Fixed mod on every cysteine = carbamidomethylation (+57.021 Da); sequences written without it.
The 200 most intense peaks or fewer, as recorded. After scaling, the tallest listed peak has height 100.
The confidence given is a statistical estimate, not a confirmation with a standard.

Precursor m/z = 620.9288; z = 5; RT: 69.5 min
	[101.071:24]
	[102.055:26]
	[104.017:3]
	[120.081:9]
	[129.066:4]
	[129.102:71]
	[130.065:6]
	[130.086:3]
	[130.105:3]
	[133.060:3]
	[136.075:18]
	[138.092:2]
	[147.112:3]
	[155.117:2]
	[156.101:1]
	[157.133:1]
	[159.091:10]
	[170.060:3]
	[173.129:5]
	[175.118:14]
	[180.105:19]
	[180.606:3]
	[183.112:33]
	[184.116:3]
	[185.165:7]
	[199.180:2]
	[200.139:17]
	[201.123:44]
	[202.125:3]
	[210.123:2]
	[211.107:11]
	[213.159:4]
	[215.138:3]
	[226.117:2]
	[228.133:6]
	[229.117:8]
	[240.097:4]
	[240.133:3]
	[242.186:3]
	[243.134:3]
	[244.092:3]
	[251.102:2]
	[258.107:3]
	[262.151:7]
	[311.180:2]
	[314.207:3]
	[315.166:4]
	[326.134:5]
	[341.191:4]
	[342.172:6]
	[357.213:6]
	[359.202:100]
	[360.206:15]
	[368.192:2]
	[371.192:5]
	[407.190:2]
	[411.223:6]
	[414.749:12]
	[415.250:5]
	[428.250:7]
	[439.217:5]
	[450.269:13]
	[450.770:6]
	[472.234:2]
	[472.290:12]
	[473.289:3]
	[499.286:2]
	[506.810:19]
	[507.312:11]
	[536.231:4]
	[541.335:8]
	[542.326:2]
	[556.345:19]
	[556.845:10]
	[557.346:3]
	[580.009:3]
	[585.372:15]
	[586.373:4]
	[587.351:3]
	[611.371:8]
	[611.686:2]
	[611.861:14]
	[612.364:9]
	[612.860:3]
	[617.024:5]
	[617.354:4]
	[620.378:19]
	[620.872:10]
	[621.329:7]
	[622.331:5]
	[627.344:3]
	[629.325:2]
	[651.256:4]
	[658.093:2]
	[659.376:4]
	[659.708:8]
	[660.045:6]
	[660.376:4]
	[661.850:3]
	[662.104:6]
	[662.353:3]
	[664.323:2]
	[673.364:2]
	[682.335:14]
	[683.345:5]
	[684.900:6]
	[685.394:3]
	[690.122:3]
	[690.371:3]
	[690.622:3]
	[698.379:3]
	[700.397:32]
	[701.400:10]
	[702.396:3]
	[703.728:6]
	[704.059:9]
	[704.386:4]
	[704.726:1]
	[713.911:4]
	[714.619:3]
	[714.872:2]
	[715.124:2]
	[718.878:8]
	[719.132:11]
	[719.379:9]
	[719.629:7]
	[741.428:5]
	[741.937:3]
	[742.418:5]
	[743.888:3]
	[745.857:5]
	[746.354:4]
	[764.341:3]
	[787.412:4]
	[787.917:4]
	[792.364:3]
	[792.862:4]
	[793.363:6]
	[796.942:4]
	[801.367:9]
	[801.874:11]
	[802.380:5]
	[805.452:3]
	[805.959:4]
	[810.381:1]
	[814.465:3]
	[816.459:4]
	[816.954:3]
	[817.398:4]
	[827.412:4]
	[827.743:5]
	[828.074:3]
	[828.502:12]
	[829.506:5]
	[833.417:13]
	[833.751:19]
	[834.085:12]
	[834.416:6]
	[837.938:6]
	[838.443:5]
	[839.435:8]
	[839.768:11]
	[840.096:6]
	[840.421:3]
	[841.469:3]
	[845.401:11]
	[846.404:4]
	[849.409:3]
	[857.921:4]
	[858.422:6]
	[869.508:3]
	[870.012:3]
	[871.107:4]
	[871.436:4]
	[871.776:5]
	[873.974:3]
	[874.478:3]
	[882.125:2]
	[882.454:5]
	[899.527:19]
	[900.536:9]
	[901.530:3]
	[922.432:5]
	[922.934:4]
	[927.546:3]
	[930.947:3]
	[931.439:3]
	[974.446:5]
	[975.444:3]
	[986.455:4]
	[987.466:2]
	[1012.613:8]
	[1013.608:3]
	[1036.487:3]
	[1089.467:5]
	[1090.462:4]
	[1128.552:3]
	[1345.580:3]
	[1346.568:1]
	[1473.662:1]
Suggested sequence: EVDLKDYEDQQKQLEQVIAKDLLPSR (prob. 99%)
Chemical formula: C135H222N36O47; Backbone bonds with an ion: 17 of 25; Protein's organism: Homo sapiens; Order not shown by the fragments: E1-V2, D3-L4, K5-E8, D9-Q11, E15-Q16
Peak identities:
* 175.118 = y1
* 262.151 = y2
* 359.202 = y3
* 180.105 = y3^2
* 472.290 = y4
* 585.372 = y5
* 700.397 = y6
* 828.502 = y7
* 414.749 = y7^2
* 899.527 = y8
* 450.269 = y8^2
* 1012.613 = y9
* 506.810 = y9^2
* 556.345 = y10^2
* 684.900 = y12^2
* 741.428 = y13^2
* 805.452 = y14^2
* 869.508 = y15^2
* 580.009 = y15^3
* 703.728 = y18^3
* 882.125 = y22^3
* 229.117 = b2
* 810.381 = b13^2
* 839.435 = b21^3
* 341.191 = y3-18
* 342.172 = y3-17
* 228.133 = y4-17^2
* 611.371 = y11-18^2
* 611.861 = y11-17^2
* 796.942 = y14-17^2
* 211.107 = b2-18
* 326.134 = b3-18
* 439.217 = b4-18
* 682.335 = b6-18
* 845.401 = b7-18
* 974.446 = b8-18
* 1089.467 = b9-18
* 1345.580 = b11-18
* 1473.662 = b12-18
* 801.367 = b13-18^2
* 801.874 = b13-17^2
* 857.921 = b14-18^2
* 858.422 = b14-17^2
* 922.432 = b15-18^2
* 986.455 = b16-18^2
* 1036.487 = b17-17^2
* 1128.552 = b19-17^2
* 102.055 = a1
* 201.123 = a2
* 185.165 = internal VI-28
* 200.139 = internal AK
* 213.159 = internal VI
* 215.138 = internal LE-28
* 240.097 = internal EQ-18
* 242.186 = internal LK
* 243.134 = internal LE
* 244.092 = internal DQ
* 258.107 = internal EQ
* 315.166 = internal AKD
* 357.213 = internal DLK
* 371.192 = internal QLE
* 407.190 = internal KDY
* 428.250 = internal IAKD
* 499.286 = internal KQLE
* 536.231 = internal KDYE
* 101.071 = imm. Q
* 136.075 = imm. Y
* 180.606 = y3^2 iso1
* 202.125 = a2 iso1
* 360.206 = y3 iso1
* 415.250 = y7^2 iso1
* 450.770 = y8^2 iso1
* 507.312 = y9^2 iso1
* 556.845 = y10^2 iso1
* 557.346 = y10^2 iso2
* 586.373 = y5 iso1
* 612.364 = y11-17^2 iso1
* 612.860 = y11-17^2 iso2
* 683.345 = b6-18 iso1
* 701.400 = y6 iso1
* 704.059 = y18^3 iso1
* 802.380 = b13-17^2 iso1
* 805.959 = y14^2 iso1
* 829.506 = y7 iso1
* 839.768 = b21^3 iso1
* 840.096 = b21^3 iso2
* 846.404 = b7-18 iso1
* 870.012 = y15^2 iso1
* 882.454 = y22^3 iso1
* 900.536 = y8 iso1
* 922.934 = b15-18^2 iso1
* 975.444 = b8-18 iso1
* 1013.608 = y9 iso1
* 1090.462 = b9-18 iso1

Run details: organism=Homo sapiens. The sample: material: ejaculated spermatozoa. The peptides result from digestion with trypsin. MS/MS fragmentation: HCD.